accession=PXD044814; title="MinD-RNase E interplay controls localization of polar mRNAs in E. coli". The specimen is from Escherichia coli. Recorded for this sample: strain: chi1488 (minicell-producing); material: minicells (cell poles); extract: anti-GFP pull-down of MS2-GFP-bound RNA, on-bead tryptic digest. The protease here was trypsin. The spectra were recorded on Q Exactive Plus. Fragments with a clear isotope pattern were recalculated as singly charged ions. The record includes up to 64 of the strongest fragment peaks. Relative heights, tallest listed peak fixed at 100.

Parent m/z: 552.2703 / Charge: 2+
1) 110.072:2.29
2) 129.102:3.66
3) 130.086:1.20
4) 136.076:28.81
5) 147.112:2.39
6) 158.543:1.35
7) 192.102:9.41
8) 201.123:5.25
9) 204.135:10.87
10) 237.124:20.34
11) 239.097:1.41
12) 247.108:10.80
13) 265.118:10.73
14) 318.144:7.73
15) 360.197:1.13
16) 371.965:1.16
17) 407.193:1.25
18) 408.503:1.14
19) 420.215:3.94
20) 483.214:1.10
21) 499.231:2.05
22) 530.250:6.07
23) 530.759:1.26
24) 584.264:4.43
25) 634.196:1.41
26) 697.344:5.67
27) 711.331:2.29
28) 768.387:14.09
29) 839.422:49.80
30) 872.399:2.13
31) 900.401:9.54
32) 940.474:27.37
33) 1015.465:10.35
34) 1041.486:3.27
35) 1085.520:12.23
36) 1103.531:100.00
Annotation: y1 +K at 147.112, y2 +G at 204.135, y5 +GAE[Cation:Na] at 483.214, y6 +T at 584.264, y7 +I at 697.344, y8 +A at 768.387, y9 +A at 839.422, y9++ at 420.215, y10 +T at 940.474, b2 +YT at 265.118, b4 +AA at 407.193, b9 at 900.401, y1-H2O at 129.102, y1-NH3 at 130.086, b2-H2O at 247.108, b3-H2O at 318.144, a2 at 237.124, p at 1103.531, Y immonium at 136.076
ID: YTAAITGAEGK and a sodium ion in place of a proton (+21.982 Da), position not fixed by the fragments
Estimated probability: 90%
Organism: Escherichia coli